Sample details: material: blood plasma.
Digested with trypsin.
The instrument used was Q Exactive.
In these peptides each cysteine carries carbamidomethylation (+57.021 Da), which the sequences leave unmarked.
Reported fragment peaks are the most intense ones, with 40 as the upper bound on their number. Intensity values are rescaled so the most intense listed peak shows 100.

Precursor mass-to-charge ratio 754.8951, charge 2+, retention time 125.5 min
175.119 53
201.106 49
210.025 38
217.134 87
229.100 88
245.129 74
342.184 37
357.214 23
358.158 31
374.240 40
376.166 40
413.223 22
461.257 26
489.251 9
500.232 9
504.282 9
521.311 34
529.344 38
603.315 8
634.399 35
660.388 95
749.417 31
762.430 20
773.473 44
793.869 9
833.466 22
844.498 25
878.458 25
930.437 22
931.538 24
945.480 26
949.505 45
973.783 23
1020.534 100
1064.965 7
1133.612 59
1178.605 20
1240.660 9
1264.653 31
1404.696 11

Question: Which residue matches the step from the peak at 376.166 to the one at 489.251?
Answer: Measured gap 113.085 versus residue mass 113.084: a match to leucine or isoleucine (L/I).

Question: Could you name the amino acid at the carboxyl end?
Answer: The residue is lysine (K).

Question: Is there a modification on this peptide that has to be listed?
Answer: No, nothing to report.

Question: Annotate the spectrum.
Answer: 374.240 [y3+ +NLK], 521.311 [y4+ +F], 634.399 [y5+ +L], 749.417 [y6+ +D], 878.458 [y7+ +E], 949.505 [y8+ +A], 1020.534 [y9+ +A], 1133.612 [y10+ +I], 1264.653 [y11+ +M], 245.129 [b2+ +FP], 376.166 [b3+ +M], 489.251 [b4+ +I], 357.214 [y3-NH3+], 504.282 [y4-NH3+], 358.158 [b3-H2O+], 217.134 [a2+], 461.257 [a4+], 201.106 [internal-PM-CO], 229.100 [internal-PM], 342.184 [internal-PMI], 413.223 [internal-PMIA]

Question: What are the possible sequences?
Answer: FPMIAAEDLFNLK
Probability: 99%
Next best: none

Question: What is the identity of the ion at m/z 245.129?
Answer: Assignment for m/z 245.129: b2+, i.e. the first 2 residues (FP), charge 1+.

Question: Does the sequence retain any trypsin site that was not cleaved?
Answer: None.

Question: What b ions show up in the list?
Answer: b2, b3 and b4.

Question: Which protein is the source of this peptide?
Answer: Galectin-3-binding protein A (LOC106613533, A0A1S3T456), residues 360 to 372.